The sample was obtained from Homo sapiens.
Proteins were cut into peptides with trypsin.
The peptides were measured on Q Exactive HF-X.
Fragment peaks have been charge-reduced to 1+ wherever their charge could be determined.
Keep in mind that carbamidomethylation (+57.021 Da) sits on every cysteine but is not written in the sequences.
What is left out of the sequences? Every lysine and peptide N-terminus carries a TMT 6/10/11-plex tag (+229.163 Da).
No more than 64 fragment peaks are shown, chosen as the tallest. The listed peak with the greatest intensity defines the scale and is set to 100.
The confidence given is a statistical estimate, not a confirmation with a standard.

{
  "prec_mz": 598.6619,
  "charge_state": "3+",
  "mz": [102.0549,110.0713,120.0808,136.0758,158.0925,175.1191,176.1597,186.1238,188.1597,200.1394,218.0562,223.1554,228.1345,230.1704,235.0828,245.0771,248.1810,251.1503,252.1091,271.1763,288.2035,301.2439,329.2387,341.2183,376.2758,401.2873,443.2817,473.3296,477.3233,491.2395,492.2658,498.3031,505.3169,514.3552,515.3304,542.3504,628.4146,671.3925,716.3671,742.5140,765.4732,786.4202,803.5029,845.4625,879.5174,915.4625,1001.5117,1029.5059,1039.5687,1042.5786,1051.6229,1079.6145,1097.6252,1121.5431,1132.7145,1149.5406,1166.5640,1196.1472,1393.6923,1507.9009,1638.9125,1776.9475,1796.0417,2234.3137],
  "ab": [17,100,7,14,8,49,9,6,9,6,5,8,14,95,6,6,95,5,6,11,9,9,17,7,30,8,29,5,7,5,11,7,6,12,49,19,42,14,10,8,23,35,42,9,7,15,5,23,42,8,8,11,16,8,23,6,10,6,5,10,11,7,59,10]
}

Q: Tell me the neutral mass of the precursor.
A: 1792.964 Da = 3 × (m/z − 1.00728).

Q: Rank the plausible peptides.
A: {"VNVEDENHINIIR": 0.99}

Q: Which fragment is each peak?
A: [(110.0713, "immonium H"), (230.1704, "intact tag"), (515.3304, "y4"), (175.1191, "y1"), (628.4146, "y5"), (786.4202, "b5"), (443.2817, "b2"), (1029.5059, "b7"), (765.4732, "y6"), (542.3504, "b3"), (102.0549, "immonium E"), (329.2387, "b1"), (915.4625, "b6"), (228.1345, "IN internal"), (671.3925, "b4"), (514.3552, "a3"), (271.1763, "y2-NH3"), (1166.5640, "b8"), (301.2439, "a1"), (288.2035, "y2"), (223.1554, "HI-CO internal"), (401.2873, "y3"), (158.0925, "y1-NH3"), (498.3031, "y4-NH3"), (879.5174, "y7"), (341.2183, "INI internal"), (252.1091, "NH internal"), (245.0771, "ED internal"), (200.1394, "IN-CO internal"), (1149.5406, "b8-NH3"), (1001.5117, "a7"), (251.1503, "HI internal"), (1393.6923, "b10")]

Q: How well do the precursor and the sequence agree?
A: The theoretical value, m/z 598.6618, yields a relative error of +0.2 ppm.

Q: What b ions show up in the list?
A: b1, b2, b3, b4, b5, b6, b7, b8 and b10.

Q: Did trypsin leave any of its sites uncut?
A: The peptide contains none.

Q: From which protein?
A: Carboxypeptidase B (CPB1, P15086), residues 30 to 42.